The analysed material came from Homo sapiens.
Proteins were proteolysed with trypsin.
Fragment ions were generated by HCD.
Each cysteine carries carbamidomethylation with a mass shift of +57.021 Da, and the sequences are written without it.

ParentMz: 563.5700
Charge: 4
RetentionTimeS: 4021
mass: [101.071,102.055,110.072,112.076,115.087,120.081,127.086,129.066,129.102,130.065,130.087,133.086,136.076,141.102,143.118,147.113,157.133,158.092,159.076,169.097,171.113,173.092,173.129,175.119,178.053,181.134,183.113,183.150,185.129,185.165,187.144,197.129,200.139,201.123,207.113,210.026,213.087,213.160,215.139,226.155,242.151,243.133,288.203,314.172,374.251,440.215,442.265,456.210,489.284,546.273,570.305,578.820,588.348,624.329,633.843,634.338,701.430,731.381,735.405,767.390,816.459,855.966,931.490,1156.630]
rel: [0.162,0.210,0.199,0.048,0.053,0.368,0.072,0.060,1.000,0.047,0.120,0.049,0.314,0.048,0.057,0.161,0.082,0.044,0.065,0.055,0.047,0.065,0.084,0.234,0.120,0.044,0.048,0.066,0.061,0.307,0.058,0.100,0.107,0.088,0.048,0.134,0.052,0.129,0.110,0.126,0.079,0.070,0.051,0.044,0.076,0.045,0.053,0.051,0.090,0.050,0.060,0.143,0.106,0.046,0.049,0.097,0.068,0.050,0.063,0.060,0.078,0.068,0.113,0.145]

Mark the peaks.
147.113 y1 +K
374.251 y3 +RA
588.348 y5 +VD
701.430 y6 +I
816.459 y7 +D
931.490 y8 +D
1156.630 y10 +PK
578.820 y10++
855.966 y15++
213.160 b2 +VL
129.102 y1-H2O
130.087 y1-NH3
200.139 y2-H2O
201.123 y2-NH3
570.305 y10-NH3++
633.843 y11-H2O++
634.338 y11-NH3++
185.165 a2
314.172 internal LEA
442.265 internal LEAK
456.210 internal PKDD
101.071 immonium Q
102.055 immonium E

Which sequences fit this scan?
VLEAKELALQPKDDIVDRAK
Estimated probability: 99%

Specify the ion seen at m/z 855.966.
m/z 855.966 corresponds to y15++, i.e. the last 15 residues (ELALQPKDDIVDRAK), charge 2+.

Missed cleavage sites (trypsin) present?
Missed cleavages: 3; C-terminal to K5, K12 and R18.

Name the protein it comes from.
Glycine--tRNA ligase (GARS1, P41250), residues 104 to 123.